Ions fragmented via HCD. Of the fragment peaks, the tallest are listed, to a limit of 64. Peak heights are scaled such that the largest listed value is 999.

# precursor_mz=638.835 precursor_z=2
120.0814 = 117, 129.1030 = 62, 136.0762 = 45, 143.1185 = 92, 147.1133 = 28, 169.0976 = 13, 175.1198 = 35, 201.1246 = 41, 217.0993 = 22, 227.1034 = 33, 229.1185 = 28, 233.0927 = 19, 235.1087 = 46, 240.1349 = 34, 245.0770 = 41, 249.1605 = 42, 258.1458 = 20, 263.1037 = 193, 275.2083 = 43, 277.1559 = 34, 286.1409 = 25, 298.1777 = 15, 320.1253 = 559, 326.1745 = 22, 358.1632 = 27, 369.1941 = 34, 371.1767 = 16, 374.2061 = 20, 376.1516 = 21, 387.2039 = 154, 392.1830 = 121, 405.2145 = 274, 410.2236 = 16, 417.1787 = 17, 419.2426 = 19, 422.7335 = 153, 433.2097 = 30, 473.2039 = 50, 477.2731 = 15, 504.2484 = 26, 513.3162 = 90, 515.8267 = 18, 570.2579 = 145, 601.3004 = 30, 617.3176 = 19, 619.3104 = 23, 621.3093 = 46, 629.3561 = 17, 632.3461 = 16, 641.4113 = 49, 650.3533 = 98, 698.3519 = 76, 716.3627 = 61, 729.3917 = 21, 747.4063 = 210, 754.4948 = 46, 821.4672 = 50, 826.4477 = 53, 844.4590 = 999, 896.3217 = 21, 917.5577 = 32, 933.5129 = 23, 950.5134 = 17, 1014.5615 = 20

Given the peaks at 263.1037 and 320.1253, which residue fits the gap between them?
The spacing of 57.0216 matches glycine (G), whose residue mass is 57.0215.

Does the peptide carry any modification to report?
No, there is none to report.

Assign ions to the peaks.
120.0814 (Imm-F); 129.1030 (y1-H2O); 136.0762 (Imm-Y); 147.1133 (y1); 235.1087 (a2); 263.1037 (b2); 275.2083 (y2); 286.1409 (DGI internal); 320.1253 (b3); 374.2061 (y6²⁺); 376.1516 (PYD internal); 405.2145 (a4); 422.7335 (y7²⁺); 433.2097 (b4); 473.2039 (PPYD internal); 504.2484 (PYDK internal); 570.2579 (PPPYD internal); 601.3004 (PPYDK internal); 632.3461 (y5-H2O); 650.3533 (y5); 698.3519 (PPPYDK internal); 729.3917 (y6-H2O); 747.4063 (y6); 826.4477 (y7-H2O); 844.4590 (y7); 1014.5615 (y9)

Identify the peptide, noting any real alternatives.
1. FDGIPPPYDKK [high]